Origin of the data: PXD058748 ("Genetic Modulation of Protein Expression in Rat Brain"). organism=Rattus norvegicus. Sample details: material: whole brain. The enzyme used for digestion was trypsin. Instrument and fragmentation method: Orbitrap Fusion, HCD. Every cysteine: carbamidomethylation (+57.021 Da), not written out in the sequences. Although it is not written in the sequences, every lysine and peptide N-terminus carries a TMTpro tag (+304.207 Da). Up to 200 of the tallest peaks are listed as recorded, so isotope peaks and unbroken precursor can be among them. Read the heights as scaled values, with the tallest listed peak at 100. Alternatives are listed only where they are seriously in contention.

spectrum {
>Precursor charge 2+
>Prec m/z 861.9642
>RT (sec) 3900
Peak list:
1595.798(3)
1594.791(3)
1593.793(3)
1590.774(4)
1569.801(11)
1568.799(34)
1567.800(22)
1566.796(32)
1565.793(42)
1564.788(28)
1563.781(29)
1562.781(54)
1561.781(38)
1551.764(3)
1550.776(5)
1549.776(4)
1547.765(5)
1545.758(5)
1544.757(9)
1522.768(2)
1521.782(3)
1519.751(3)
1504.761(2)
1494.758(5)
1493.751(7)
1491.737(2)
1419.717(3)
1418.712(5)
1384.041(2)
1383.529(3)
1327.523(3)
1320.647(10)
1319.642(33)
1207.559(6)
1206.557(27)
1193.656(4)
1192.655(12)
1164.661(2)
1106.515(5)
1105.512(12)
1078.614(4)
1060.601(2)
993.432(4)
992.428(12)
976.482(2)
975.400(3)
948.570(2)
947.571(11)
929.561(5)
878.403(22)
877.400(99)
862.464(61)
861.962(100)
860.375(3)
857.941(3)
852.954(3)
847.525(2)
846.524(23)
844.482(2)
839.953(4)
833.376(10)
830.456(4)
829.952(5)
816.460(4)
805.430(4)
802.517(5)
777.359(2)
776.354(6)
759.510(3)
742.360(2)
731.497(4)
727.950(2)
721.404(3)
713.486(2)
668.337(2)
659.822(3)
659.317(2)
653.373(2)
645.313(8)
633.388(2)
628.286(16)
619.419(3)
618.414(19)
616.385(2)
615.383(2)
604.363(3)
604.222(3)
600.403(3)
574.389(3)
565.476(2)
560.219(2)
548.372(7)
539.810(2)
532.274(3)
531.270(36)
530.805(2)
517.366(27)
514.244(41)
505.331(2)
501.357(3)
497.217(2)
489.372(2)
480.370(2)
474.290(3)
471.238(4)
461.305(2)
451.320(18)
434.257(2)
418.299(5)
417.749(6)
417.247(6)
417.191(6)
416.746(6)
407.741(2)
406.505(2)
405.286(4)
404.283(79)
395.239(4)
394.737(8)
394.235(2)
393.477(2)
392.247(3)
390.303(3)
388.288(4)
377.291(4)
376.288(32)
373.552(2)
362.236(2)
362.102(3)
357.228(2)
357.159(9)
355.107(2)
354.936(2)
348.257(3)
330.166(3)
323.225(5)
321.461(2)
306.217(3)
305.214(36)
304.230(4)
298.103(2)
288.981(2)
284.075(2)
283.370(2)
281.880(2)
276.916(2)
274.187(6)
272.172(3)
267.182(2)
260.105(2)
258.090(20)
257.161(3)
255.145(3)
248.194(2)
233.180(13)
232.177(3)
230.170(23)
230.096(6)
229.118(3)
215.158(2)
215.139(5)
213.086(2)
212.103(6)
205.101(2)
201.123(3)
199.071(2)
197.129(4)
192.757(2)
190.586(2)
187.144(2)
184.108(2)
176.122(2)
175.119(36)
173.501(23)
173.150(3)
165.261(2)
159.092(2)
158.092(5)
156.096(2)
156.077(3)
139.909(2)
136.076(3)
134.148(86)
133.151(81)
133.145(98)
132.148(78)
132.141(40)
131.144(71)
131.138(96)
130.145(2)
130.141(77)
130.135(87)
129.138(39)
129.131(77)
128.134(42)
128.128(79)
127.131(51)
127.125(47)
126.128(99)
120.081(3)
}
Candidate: VLTLDTMNPCVR
Estimated probability: 0.99
Mods: only the fixed ones
Monoisotopic mass: 1721.9129 Da
Explained intensity: 75%
Bond coverage: 10 of 11
Peak annotations: tag reporter (126.13) | tag reporter (127.13) | tag reporter (127.13) | tag reporter (128.13) | tag reporter (128.13) | tag reporter (129.13) | tag reporter (129.14) | tag reporter (130.14) | tag reporter (130.14) | tag reporter (130.15) | tag reporter (131.14) | tag reporter (131.14) | tag reporter (132.14) | tag reporter (132.15) | tag reporter (133.15) | tag reporter (133.15) | tag reporter (134.15) | y1-NH3 (158.09) | y1 (175.12) | y1 isotope (176.12) | internal NP-CO (184.11) | internal LT-CO (187.14) | internal LT-H2O (197.13) | internal LD-CO (201.12) | internal NP (212.10) | internal LT (215.14) | internal LD (229.12) | internal PC-CO (230.10) | y2-NH3 (257.16) | internal PC (258.09) | internal CV (260.11) | y2 (274.19) | cleaved tag (305.21) | cleaved tag isotope (306.22) | internal TLD (330.17) | internal PCV (357.16) | a1 (376.29) | a1 isotope (377.29) | b1 (404.28) | b1 isotope (405.29) | y3-NH3 (417.19) | a2 (489.37) | y4-NH3 (514.24) | b2 (517.37) | y4 (531.27) | y4 isotope (532.27) | b3-H2O (600.40) | b3 (618.41) | b3 isotope (619.42) | y5-NH3 (628.29) | y5 (645.31) | b4-H2O (713.49) | b4 (731.50) | y6 (776.35) | y6 isotope (777.36) | b5 (846.52) | b5 isotope (847.53) | precursor-H2O++ (852.95) | precursor++ (861.96) | precursor++ isotope (862.46) | y7 (877.40) | y7 isotope (878.40) | b6-H2O (929.56) | b6 (947.57) | b6 isotope (948.57) | y8-NH3 (975.40) | y8 (992.43) | y8 isotope (993.43) | b7-H2O (1060.60) | b7 (1078.61) | y9 (1105.51) | y9 isotope (1106.52) | a8 (1164.66) | b8 (1192.66) | b8 isotope (1193.66) | y10 (1206.56) | y10 isotope (1207.56) | y11 (1319.64) | y11 isotope (1320.65)